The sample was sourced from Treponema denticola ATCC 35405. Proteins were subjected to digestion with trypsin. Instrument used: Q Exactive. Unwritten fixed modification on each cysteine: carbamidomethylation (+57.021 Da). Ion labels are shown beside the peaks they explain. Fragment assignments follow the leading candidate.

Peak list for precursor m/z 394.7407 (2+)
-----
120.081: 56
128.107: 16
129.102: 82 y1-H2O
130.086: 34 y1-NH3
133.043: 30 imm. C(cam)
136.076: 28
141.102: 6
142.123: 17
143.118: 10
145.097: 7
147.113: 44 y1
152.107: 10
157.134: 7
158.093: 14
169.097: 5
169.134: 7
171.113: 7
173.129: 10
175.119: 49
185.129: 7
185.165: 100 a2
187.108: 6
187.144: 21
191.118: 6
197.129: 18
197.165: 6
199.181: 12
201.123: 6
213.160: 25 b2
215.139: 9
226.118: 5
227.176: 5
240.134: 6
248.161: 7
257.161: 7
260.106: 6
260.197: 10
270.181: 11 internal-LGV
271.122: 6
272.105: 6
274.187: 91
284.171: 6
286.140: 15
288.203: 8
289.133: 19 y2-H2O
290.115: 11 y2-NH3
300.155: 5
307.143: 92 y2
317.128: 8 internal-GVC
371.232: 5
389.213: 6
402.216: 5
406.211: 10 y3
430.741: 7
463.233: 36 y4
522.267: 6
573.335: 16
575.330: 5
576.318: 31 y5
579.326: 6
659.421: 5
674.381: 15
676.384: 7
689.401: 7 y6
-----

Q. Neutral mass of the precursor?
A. First m/z − 1.00728, then × 2: 787.467 Da.

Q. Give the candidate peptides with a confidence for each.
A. VLLGVCK (0.99)

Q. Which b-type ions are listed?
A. b2.